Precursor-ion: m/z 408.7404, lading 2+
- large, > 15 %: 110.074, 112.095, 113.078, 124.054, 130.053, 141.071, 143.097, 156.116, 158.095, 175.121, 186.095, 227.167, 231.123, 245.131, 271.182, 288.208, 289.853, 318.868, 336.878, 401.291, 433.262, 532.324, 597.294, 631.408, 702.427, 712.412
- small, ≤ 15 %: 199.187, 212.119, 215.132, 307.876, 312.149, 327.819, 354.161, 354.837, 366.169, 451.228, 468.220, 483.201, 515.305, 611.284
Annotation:
175.121	y1
288.208	y2
401.291	y3
532.324	y4
631.408	y5
702.427	y6
271.182	y2-NH3
515.305	y4-NH3
158.095	a2
Proposed peptide: NAVMLIR
Estimated confidence: 0.99
Modifications: none; Chemical formula: C35H65N11O9S; Calculated mass: 815.4687 Da; Error: -3.1 ppm; Explained intensity: 35%; Protein: Cytochrome bc1 complex Rieske iron-sulfur subunit (qcrA, Q79VE8); Position in protein: 297-303; Stretches of unproven order: none

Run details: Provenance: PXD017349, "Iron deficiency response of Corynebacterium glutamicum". Sample species: Corynebacterium glutamicum ATCC 13032. Sample conditions: strain: ATCC 13032; genotype: wild type; material: cells; medium: glucose minimal medium; time: late exponential phase; treatment: regular iron; dose: 36 µM iron. The proteins had been digested by trypsin. Mass spectrometer: TripleTOF 6600.